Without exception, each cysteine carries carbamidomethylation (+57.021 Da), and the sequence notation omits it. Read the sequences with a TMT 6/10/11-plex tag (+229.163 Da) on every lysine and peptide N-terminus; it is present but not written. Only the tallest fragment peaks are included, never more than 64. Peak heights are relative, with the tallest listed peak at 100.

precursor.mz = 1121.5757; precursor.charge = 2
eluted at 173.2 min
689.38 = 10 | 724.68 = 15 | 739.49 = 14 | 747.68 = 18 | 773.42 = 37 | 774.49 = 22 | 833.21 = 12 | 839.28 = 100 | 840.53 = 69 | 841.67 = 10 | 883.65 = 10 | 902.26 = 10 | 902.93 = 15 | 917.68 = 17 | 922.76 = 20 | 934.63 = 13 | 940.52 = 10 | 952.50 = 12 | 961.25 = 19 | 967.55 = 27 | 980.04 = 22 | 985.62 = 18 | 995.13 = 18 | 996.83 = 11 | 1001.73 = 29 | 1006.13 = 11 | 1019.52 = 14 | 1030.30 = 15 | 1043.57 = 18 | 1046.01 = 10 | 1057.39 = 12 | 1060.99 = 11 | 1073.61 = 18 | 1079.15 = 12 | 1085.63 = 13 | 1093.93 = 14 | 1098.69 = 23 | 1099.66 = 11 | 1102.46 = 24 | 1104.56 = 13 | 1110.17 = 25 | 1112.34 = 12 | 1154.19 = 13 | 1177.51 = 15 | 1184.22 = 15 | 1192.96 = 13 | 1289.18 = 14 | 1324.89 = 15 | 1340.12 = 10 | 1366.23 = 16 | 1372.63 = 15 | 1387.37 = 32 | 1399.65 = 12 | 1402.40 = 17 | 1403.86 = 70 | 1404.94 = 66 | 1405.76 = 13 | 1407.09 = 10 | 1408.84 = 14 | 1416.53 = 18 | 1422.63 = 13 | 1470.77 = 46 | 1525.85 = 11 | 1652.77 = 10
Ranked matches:
  MFSEDGTFLPDAFGPLLR: probable
Modified residues: only the fixed ones | Formula: C101[13C]4H157N22[15N]O29S | Calculated monoisotopic mass: 2241.1343 Da | Matched intensity: 29% | Cleavages seen: 4 of 17
Explained peaks:
y7: 773.42
y9: 985.62
y10: 1098.69
y13: 1403.86
b5: 839.28
y9-H2O: 967.55
y7+i: 774.49
y10+i: 1099.66
y13+i: 1404.94

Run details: The sample comes from Paratrimastix pyriformis. Experimental condition: material: cells; tmt channels: differential centrifugation subcellular fractions (LOPIT). Protease for the digest: trypsin. The peptide ions were fragmented by CID; the mass spectrometer was Orbitrap Fusion. MS2 resolution: low (0.5 m/z tolerance).